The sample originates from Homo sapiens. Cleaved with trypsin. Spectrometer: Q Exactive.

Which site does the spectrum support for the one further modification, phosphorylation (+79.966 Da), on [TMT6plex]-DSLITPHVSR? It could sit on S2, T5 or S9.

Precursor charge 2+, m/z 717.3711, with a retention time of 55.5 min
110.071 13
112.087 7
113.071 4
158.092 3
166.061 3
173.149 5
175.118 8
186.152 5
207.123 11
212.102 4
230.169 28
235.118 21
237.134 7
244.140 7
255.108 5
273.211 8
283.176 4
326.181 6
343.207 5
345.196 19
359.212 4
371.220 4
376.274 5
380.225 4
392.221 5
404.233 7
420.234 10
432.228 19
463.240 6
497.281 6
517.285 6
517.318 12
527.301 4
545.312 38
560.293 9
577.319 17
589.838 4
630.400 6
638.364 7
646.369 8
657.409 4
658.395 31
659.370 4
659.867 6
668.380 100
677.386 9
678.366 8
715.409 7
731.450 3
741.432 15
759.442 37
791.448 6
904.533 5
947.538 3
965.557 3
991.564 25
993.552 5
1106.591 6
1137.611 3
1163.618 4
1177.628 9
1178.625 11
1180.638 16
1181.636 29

Site assignment: S9 ([TMT6plex]-DSLITPHVS[Phospho]R). There is a fit between b7++ at 497.281, b5 at 759.442 and b7 at 993.552 and S9, and none between b7++ at 497.281, b5 at 759.442 and b7 at 993.552 and T5. S9 fits b3 at 545.312, b4 at 658.395 and b5 at 759.442; the alternative, S2, fails to.

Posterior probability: 99%
Assignments:
m/z 110.071: immonium H
m/z 112.087: immonium R-NH3
m/z 158.092: y1-NH3
m/z 175.118: y1
m/z 207.123: internal PH-CO
m/z 230.169: whole tag
m/z 235.118: internal PH
m/z 237.134: internal HV
m/z 244.140: y2-H3PO4
m/z 343.207: y3-H3PO4
m/z 345.196: b1
m/z 404.233: a2
m/z 432.228: b2
m/z 497.281: b7++
m/z 517.318: a3
m/z 527.301: b3-H2O
m/z 545.312: b3
m/z 577.319: y5-H3PO4
m/z 630.400: a4
m/z 658.395: b4
m/z 668.380: precursor-H3PO4++
m/z 678.366: y6-H3PO4
m/z 731.450: a5
m/z 741.432: b5-H2O
m/z 759.442: b5
m/z 791.448: y7-H3PO4
m/z 904.533: y8-H3PO4
m/z 965.557: a7
m/z 991.564: y9-H3PO4
m/z 993.552: b7